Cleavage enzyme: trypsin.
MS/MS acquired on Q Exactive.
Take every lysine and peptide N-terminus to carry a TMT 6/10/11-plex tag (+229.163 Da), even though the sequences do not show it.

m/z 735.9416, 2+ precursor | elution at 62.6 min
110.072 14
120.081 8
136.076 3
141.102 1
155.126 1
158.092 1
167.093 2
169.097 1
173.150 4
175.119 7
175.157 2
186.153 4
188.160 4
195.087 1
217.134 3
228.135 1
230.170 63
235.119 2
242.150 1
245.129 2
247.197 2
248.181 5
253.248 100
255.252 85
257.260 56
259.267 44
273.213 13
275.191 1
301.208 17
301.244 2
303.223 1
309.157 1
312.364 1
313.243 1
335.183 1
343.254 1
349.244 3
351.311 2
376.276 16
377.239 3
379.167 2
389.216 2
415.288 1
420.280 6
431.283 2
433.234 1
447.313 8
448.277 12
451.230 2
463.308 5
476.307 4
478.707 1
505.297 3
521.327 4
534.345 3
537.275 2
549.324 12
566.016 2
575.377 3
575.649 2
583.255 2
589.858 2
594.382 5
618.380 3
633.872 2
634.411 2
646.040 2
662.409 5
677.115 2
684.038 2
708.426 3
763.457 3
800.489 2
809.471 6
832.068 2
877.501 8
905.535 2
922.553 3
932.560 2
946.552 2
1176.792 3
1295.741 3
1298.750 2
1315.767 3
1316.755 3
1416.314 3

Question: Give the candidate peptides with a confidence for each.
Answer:
1. AFTLTNFAK 99%

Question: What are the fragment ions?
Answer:
- 230.170: intact tag
- 301.208: b1
- 376.276: y1
- 273.213: a1
- 448.277: b2
- 549.324: b3
- 447.313: y2
- 120.081: imm F
- 877.501: b6
- 420.280: a2
- 809.471: y5
- 594.382: y3
- 662.409: b4
- 521.327: a3
- 708.426: y4
- 763.457: b5
- 922.553: y6
- 634.411: a4
- 905.535: y6-NH3

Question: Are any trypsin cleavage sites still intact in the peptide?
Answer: No.

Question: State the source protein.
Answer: Pre-tRNA nuclear export protein (KIW84_010203, A0A9D5BB72, Pisum sativum), residues 278 to 286 (shared; other genes: 5).

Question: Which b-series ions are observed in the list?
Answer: b1, b2, b3, b4, b5 and b6.